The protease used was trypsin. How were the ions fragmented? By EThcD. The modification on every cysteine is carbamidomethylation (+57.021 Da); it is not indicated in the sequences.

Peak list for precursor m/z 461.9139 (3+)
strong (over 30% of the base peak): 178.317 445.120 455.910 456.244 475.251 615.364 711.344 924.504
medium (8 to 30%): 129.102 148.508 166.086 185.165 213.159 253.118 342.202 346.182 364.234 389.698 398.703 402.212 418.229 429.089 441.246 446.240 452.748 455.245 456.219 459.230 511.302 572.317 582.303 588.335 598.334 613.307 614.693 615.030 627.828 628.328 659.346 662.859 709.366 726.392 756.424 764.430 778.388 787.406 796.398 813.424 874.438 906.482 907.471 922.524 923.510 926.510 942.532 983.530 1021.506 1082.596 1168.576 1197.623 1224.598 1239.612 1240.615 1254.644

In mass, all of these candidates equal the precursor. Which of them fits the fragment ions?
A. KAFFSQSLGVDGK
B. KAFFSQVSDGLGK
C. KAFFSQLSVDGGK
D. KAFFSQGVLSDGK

Chosen: A (KAFFSQSLGVDGK). Count the b, y, c and z ions that match: 27 for A, 16 for B, 20 for C and 17 for D.

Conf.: confident, 99%
Peaks accounted for: 129.10 is y1-H2O+, 346.18 is b6-H2O++, 364.23 is c3+, 389.70 is b7-H2O++, 398.70 is b7++, 402.21 is z4+, 418.23 is y4+, 446.24 is b8-H2O++, 455.25 is b8++, 455.91 is precursor-H2O+++, 456.24 is precursor-H2O+++ M+1, 459.23 is z5+, 475.25 is y5+, 511.30 is c4+, 572.32 is z6+, 588.34 is y6+, 598.33 is c5+, 627.83 is c12++, 628.33 is c12++ M+1, 659.35 is z7+, 709.37 is b6+, 726.39 is c6+, 778.39 is b7-H2O+, 787.41 is z8+, 796.40 is b7+, 813.42 is c7+, 874.44 is z9+, 926.51 is c8+, 983.53 is c9+, 1021.51 is z10+, 1082.60 is c10+, 1168.58 is z11+, 1197.62 is c11+, 1239.61 is z12+, 1240.62 is z12+H+, 1254.64 is c12+